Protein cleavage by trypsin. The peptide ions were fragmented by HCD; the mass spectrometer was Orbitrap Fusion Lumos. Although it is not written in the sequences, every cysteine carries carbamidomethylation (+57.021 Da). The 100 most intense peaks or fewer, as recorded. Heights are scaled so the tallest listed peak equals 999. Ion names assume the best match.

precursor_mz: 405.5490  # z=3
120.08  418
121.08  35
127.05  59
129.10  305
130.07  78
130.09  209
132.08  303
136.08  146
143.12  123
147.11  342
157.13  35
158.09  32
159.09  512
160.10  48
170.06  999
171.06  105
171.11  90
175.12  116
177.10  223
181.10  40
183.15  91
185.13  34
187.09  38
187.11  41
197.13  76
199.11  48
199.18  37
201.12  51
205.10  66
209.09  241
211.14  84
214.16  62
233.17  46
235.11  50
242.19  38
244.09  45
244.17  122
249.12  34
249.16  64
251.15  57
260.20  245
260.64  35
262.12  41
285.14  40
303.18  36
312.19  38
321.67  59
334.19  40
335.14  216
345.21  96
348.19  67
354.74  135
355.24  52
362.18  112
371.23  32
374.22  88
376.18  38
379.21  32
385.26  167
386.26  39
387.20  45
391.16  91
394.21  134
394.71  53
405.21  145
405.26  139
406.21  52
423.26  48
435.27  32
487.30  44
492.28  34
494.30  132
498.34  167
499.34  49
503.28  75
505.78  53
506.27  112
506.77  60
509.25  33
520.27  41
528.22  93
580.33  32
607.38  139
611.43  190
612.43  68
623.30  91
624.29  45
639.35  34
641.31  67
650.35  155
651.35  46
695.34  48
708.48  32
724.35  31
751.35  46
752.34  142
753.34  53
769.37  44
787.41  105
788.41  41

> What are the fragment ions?
147.11 y1 +K, 260.20 y2 +I, 503.28 y4 +NE, 650.35 y5 +F, 787.41 y6 +H, 394.21 y6++, 129.10 y1-H2O, 130.09 y1-NH3, 242.19 y2-H2O, 371.23 y3-H2O, 505.78 y8-H2O++, 506.27 y8-NH3++, 379.21 int(QLH), 391.16 int(FNE), 528.22 int(HFNE), 120.08 imm F, 159.09 imm W, 121.08 imm F isotope, 160.10 imm W isotope, 394.71 y6++ isotope, 506.77 y8-NH3++ isotope, 651.35 y5 isotope, 788.41 y6 isotope

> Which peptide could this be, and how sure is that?
* WQLHFNEIK 99%
Probably co-isolated: TPLLPLR (2+, m/z 405.27): 175.12 y1, 199.11 b2, 312.19 b3, 385.26 y3, 498.34 y4, 611.43 y5, 708.48 y6